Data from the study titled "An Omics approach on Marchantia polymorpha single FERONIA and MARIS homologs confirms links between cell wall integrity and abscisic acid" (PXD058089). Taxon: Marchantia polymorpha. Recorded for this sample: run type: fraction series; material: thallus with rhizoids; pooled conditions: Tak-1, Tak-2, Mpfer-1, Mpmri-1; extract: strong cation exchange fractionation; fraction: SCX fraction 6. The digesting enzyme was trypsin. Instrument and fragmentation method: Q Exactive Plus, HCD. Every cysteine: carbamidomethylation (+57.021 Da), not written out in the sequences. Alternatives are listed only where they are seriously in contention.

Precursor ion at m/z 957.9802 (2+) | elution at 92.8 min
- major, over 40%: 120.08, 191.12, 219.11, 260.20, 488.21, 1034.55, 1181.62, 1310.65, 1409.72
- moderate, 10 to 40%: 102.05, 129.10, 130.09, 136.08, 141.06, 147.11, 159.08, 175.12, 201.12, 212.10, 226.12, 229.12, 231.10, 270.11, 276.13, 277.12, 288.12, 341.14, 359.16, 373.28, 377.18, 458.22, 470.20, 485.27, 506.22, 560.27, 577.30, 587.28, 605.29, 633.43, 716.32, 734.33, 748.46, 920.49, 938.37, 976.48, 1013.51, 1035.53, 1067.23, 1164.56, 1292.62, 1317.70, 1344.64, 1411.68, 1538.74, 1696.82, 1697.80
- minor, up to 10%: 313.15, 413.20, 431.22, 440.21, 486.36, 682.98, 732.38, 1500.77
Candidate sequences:
  FAGTEVEFNGDDFLLLK, 99%
Modified residues: none
Cleavages seen: 14 of 16
Protein match: 20 kDa chaperonin, chloroplastic (AXG93_1040s1240, A0A176VF36)
Taxon: Marchantia polymorpha
Measured neutral mass: 1913.946 Da
Fragment ions:
- 147.11: y1
- 260.20: y2
- 373.28: y3
- 486.36: y4
- 633.43: y5
- 748.46: y6
- 920.49: y8
- 1034.55: y9
- 1181.62: y10
- 1310.65: y11
- 1409.72: y12
- 1696.82: y15
- 219.11: b2
- 276.13: b3
- 377.18: b4
- 506.22: b5
- 605.29: b6
- 734.33: b7
- 129.10: y1-H2O
- 130.09: y1-NH3
- 359.16: b4-H2O
- 488.21: b5-H2O
- 587.28: b6-H2O
- 716.32: b7-H2O
- 191.12: a2
- 577.30: a6
- 141.06: int(GT-H2O)
- 159.08: int(GT)
- 201.12: int(EV-CO)
- 229.12: int(EV)
- 231.10: int(TE)
- 270.11: int(GTE-H2O)
- 277.12: int(EF)
- 288.12: int(GTE)
- 102.05: imm. E
- 120.08: imm. F